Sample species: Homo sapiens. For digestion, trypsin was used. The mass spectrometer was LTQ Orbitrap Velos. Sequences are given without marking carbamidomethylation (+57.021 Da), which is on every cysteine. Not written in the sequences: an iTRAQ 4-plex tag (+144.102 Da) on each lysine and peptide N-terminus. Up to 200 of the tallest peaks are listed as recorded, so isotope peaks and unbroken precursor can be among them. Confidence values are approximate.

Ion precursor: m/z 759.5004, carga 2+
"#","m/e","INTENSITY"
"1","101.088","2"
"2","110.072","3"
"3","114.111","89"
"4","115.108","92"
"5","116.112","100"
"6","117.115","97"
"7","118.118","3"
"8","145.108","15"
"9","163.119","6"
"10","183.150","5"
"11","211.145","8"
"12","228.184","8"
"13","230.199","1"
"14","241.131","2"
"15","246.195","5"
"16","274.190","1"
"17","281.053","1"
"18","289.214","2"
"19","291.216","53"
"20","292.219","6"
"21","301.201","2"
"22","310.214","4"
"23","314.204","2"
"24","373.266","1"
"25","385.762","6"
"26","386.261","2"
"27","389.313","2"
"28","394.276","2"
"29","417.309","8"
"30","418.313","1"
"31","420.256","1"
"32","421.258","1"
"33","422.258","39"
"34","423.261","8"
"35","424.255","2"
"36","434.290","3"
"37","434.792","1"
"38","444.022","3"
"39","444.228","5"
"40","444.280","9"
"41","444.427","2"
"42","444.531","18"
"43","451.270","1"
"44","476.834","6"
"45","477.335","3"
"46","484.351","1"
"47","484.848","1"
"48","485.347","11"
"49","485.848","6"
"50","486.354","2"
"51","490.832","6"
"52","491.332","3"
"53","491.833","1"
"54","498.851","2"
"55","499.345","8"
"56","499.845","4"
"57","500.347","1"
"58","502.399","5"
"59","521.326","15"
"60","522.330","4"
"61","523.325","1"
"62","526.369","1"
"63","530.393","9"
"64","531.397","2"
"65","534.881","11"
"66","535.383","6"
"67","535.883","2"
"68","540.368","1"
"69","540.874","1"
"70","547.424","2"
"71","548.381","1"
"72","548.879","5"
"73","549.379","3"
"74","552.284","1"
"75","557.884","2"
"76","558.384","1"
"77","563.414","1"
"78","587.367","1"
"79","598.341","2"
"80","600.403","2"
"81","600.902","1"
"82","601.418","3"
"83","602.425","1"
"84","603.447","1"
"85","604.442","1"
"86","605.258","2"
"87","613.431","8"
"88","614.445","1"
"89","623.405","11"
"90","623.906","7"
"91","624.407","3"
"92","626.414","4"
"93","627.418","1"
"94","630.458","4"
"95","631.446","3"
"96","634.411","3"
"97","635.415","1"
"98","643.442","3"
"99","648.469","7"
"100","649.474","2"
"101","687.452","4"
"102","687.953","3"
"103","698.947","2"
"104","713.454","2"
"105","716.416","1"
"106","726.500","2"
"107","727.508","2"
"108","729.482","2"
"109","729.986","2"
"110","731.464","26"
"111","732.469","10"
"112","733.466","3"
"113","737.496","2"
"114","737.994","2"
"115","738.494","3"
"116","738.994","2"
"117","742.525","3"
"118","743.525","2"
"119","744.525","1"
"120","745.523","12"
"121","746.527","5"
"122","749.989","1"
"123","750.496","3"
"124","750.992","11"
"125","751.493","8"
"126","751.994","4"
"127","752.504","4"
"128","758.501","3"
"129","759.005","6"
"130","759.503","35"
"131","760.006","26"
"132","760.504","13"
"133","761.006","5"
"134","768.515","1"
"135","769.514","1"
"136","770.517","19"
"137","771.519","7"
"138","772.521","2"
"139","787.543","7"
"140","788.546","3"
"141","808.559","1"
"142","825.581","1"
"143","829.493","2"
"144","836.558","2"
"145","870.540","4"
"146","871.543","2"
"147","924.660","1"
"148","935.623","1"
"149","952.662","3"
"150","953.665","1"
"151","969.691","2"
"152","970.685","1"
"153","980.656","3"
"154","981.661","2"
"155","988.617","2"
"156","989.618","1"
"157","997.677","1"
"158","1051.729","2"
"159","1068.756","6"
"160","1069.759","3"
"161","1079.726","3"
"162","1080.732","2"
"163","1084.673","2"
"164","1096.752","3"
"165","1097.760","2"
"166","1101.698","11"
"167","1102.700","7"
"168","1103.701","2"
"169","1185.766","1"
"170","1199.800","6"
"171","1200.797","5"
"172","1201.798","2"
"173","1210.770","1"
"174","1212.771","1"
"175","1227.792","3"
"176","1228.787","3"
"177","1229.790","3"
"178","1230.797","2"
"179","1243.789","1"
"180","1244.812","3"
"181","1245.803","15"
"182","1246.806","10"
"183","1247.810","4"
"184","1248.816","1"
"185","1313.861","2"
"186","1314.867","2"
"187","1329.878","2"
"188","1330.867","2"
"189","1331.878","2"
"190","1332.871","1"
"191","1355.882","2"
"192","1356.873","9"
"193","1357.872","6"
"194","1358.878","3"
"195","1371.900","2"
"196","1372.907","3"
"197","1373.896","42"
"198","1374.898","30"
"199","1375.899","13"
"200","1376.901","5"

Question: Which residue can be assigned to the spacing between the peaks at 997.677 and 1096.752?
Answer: Measured gap 99.075 versus residue mass 99.068: a match to valine (V).

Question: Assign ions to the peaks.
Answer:
291.216: y1
422.258: y2
521.326: y3
634.411: y4
731.464: y5
988.617: y7
1101.698: y8
417.309: b1
530.393: b2
631.446: b3
787.543: b4
394.276: b4^2
997.677: b6
499.345: b6^2
1096.752: b7
548.879: b7^2
1227.792: b8
274.190: y1-NH3
870.540: y6-NH3
1084.673: y8-NH3
613.431: b3-H2O
770.517: b4-NH3
385.762: b4-NH3^2
434.290: b5-NH3^2
980.656: b6-NH3
490.832: b6-NH3^2
1079.726: b7-NH3
540.368: b7-NH3^2
1210.770: b8-NH3
389.313: a1
502.399: a2
603.447: a3
969.691: a6
1068.756: a7
1199.800: a8
750.496: parent-H2O^2
750.992: parent-NH3^2
759.503: parent^2
183.150: internal-PL-CO
211.145: internal-PL
310.214: internal-PLV
145.108: intact tag
114.111: reporter
115.108: reporter
116.112: reporter
117.115: reporter
118.118: reporter M+1
292.219: y1 M+1
386.261: b4-NH3^2 M+1
418.313: b1 M+1
423.261: y2 M+1
434.792: b5-NH3^2 M+1
491.332: b6-NH3^2 M+1
491.833: b6-NH3^2 M+2
499.845: b6^2 M+1
500.347: b6^2 M+2
522.330: y3 M+1
531.397: b2 M+1
540.874: b7-NH3^2 M+1
549.379: b7^2 M+1
635.415: y4 M+1
732.469: y5 M+1
733.466: y5 M+2
751.493: parent-NH3^2 M+1
751.994: parent-NH3^2 M+2
760.006: parent^2 M+1
760.504: parent^2 M+2
761.006: parent^2 M+3
771.519: b4-NH3 M+1
772.521: b4-NH3 M+2
788.546: b4 M+1
871.543: y6-NH3 M+1
970.685: a6 M+1
981.661: b6-NH3 M+1
989.618: y7 M+1
1069.759: a7 M+1
1080.732: b7-NH3 M+1
1097.760: b7 M+1
1102.700: y8 M+1
1103.701: y8 M+2
1200.797: a8 M+1
1201.798: a8 M+2
1228.787: b8 M+1
1229.790: b8 M+2
1230.797: b8 M+3

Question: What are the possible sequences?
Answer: KLTRPLVMK [confident, 99%]

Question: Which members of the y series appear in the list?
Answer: y1, y2, y3, y4, y5, y7 and y8.

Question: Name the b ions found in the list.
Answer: b1, b2, b3, b4, b6, b7 and b8.